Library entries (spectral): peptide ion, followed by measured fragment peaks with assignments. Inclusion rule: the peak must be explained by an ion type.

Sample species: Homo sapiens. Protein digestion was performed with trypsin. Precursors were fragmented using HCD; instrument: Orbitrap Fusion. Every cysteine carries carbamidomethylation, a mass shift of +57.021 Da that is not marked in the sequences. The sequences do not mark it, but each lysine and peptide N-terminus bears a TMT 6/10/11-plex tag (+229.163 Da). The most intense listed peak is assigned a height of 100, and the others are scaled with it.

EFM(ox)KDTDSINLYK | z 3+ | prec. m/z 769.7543
  1182.645|3 <y8>
  966.586|11 <y6>
  828.424|3 <b10++>
  766.465|8 <y4>
  764.088|5 <prec-NH3+++>
  748.423|100 <prec-CH4SO+++>
  671.340|6 <b7++>
  582.833|3 <y8-H2O++>
  563.305|4 <b5++>
  539.340|8 <y2>
  478.286|6 <a2>
  376.275|15 <y1>
  359.214|3 <b1>
  230.170|23 <whole tag>
  120.080|4 <F immonium>
Estimated confidence: 0.99

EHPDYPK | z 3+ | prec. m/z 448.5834
  871.414|2 <b5>
  848.472|2 <y5>
  843.420|4 <a5>
  751.419|11 <y4>
  733.406|2 <y4-H2O>
  708.352|16 <b4>
  636.392|18 <y3>
  618.383|2 <y3-H2O>
  496.271|74 <b2>
  473.328|100 <y2>
  468.277|23 <a2>
  436.210|2 <b5++>
  424.738|2 <y5++>
  376.275|34 <y1>
  376.149|5 <int PDY>
  359.212|39 <b1>
  354.679|71 <b4++>
  350.145|1 <int HPD>
  331.218|6 <a1>
  248.639|7 <b2++>
  237.168|16 <y2++>
  230.170|22 <whole tag>
  213.087|37 <int PD>
  185.092|8 <int PD-CO>
  136.076|13 <Y immonium>
  110.071|13 <H immonium>
Estimated confidence: 0.99

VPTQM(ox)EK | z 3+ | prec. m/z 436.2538
  763.385|4 <y4-NH3>
  655.399|17 <b4>
  652.354|15 <y3>
  637.388|6 <b4-H2O>
  627.403|6 <a4>
  588.356|32 <y3-CH4SO>
  527.339|27 <b3>
  509.329|38 <b3-H2O>
  505.319|60 <y2>
  499.344|6 <a3>
  487.308|20 <y2-H2O>
  426.292|4 <b2>
  414.920|5 <prec-CH4SO+++>
  381.704|3 <y4-H2O++>
  376.276|52 <y1>
  329.238|100 <b1>
  301.244|18 <a1>
  244.158|3 <y2-H2O++>
  230.170|31 <whole tag>
  101.071|11 <Q immonium>
Estimated confidence: 0.99

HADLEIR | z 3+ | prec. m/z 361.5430
  716.394|5 <y6>
  666.379|3 <b4>
  645.357|21 <y5>
  627.347|3 <y5-H2O>
  553.293|47 <b3>
  530.330|30 <y4>
  513.302|2 <y4-NH3>
  512.319|2 <y4-H2O>
  438.266|12 <b2>
  417.245|33 <y3>
  410.271|3 <a2>
  400.218|3 <y3-NH3>
  399.235|11 <y3-H2O>
  367.229|100 <b1>
  358.161|5 <int DLE>
  339.234|24 <a1>
  288.203|64 <y2>
  277.150|39 <b3++>
  271.176|14 <y2-NH3>
  243.133|9 <int LE>
  230.170|50 <whole tag>
  229.118|6 <int DL>
  225.124|2 <int LE-H2O>
  219.637|7 <b2++>
  215.139|12 <int LE-CO>
  201.123|10 <int DL-CO>
  187.071|3 <int AD>
  184.118|42 <b1++>
  175.119|42 <y1>
  159.076|2 <int AD-CO>
  158.092|16 <y1-NH3>
  112.087|4 <R-NH3 immonium>
  110.071|12 <H immonium>
  102.055|4 <E immonium>
Estimated confidence: 0.99

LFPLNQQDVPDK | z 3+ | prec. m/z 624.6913
  1185.643|11 <b8>
  942.563|9 <b6>
  814.506|19 <b5>
  802.451|12 <y5>
  700.460|34 <b4>
  696.333|6 <int PLNQQD>
  687.422|13 <y4>
  672.466|6 <a4>
  588.355|100 <y3>
  491.297|5 <y2>
  490.322|55 <b2>
  393.212|6 <y5-NH3++>
  376.275|48 <y1>
  343.254|11 <b1>
  294.680|18 <y3++>
  230.170|22 <whole tag>
  120.081|7 <F immonium>
Estimated confidence: 0.99